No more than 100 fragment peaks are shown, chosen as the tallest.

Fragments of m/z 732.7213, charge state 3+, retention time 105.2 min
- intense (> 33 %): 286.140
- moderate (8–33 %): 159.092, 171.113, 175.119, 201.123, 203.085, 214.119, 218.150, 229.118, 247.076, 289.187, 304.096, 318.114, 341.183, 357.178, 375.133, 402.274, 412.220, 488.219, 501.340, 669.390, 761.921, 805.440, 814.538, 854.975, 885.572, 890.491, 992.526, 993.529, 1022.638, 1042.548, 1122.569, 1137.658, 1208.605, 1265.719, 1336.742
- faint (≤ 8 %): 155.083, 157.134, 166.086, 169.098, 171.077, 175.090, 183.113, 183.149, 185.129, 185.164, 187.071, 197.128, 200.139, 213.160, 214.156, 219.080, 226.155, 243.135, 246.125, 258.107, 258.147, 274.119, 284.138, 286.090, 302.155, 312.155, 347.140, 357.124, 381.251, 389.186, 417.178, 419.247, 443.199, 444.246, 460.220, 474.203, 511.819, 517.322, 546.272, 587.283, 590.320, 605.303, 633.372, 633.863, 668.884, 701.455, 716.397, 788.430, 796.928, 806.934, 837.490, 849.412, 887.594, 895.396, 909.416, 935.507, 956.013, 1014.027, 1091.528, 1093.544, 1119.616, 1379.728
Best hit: LGDMAVSWAQDHALTVVLAAK
Reliability: 99%
Lower-ranked matches: -
Mods: none
Elemental formula: C98H158N26O29S
Monoisotopic mass: 2195.1409 Da
Intensity explained: 65%
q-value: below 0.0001
Protein: Phosphoribosylamine--glycine ligase (purD, A1B9A1)
Protein positions: 315-335
Peak labels:
* 286.140 = b3
* 218.150 = y2
* 805.440 = y15(2+)
* 375.133 = internal GDMA
* 854.975 = y16(2+)
* 289.187 = y3
* 171.113 = b2
* 304.096 = internal GDM
* 402.274 = y4
* 890.491 = y17(2+)
* 203.085 = internal MA
* 159.092 = imm W
* 201.123 = y2-NH3
* 247.076 = internal DM
* 1137.658 = y11
* 488.219 = b5
* 761.921 = y14(2+)
* 814.538 = y8
* 1265.719 = y12
* 1022.638 = y10
* 318.114 = internal DMA
* 1336.742 = y13
* 885.572 = y9
* 501.340 = y5
* 701.455 = y7
* 219.080 = internal DM-CO
* 157.134 = internal AL-CO
* 668.884 = y13(2+)
* 185.129 = internal AL
* 274.119 = internal SW
* 302.155 = internal MAV
* 200.139 = y2-H2O
* 213.160 = internal VL
* 796.928 = y15-NH3(2+)
* 460.220 = a5
* 417.178 = b4
* 175.090 = internal MA-CO
* 956.013 = y18(2+)
* 246.125 = internal SW-CO
* 633.372 = y12(2+)
* 389.186 = a4
* 587.283 = b6
* 511.819 = y10(2+)
* 258.147 = a3
* 185.164 = internal VL-CO

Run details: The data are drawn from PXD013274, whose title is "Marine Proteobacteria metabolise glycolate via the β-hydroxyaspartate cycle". Sampled organism(s): Paracoccus denitrificans PD1222. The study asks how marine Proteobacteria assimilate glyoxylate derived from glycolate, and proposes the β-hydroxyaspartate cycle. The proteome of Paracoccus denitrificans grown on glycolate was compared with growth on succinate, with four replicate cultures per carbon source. Sample conditions: strain: PD1222; material: cells; time: mid-exponential phase; extract: SDS lysate, tryptic peptides (SP3). The digest was prepared with trypsin. Acquisition instrument: Q Exactive.